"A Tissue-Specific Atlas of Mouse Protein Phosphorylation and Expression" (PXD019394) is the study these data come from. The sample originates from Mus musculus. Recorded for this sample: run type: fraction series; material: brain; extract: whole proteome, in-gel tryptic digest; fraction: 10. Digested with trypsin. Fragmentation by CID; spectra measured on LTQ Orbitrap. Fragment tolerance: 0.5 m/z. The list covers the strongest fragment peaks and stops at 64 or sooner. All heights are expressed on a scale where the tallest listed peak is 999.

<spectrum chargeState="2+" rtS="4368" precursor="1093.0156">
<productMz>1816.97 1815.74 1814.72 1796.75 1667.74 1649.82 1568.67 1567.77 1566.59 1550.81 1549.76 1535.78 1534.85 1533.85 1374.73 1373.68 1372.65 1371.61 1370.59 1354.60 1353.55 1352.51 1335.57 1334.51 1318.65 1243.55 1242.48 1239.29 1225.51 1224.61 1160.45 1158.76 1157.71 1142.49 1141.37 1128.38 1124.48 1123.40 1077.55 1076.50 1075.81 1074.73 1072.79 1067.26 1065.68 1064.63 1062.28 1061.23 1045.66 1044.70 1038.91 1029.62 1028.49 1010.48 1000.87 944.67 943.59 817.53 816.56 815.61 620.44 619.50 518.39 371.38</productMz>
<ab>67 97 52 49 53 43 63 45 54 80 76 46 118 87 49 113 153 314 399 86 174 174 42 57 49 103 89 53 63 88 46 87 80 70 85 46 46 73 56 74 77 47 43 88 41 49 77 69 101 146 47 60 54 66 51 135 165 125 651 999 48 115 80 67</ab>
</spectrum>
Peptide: EMDYIC[Carbamidomethyl]SELTQPVTFPVR (prob. 99%)
Formula: C96H149N23O31S2; Explained intensity: 67%; Cleavages seen: 8 of 17; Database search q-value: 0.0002; Protein match: Protein FAM151B (Fam151b, D3YUE4); Residues: 187-204; Organism: Mus musculus; Residues whose order the peaks leave open: E1-I5, C6-E8, P12-V13, P16-R18
Fragment assignments: [(371.38, "y3"), (518.39, "y4"), (619.50, "y5"), (620.44, "y5 iso1"), (815.61, "y7"), (816.56, "y7 iso1"), (943.59, "y8"), (1010.48, "b8-H2O"), (1044.70, "y9"), (1045.66, "y9 iso1"), (1123.40, "b9-H2O"), (1124.48, "b9-H2O iso1"), (1141.37, "b9"), (1142.49, "b9 iso1"), (1157.71, "y10"), (1224.61, "b10-H2O"), (1225.51, "b10-H2O iso1"), (1242.48, "b10"), (1352.51, "b11-H2O"), (1353.55, "b11-NH3"), (1354.60, "b11-NH3 iso1"), (1370.59, "b11"), (1371.61, "b11 iso1"), (1533.85, "y13"), (1549.76, "b13-NH3"), (1550.81, "b13-NH3 iso1"), (1566.59, "b13"), (1567.77, "b13 iso1"), (1649.82, "b14-H2O"), (1667.74, "b14"), (1796.75, "b15-H2O"), (1814.72, "b15")]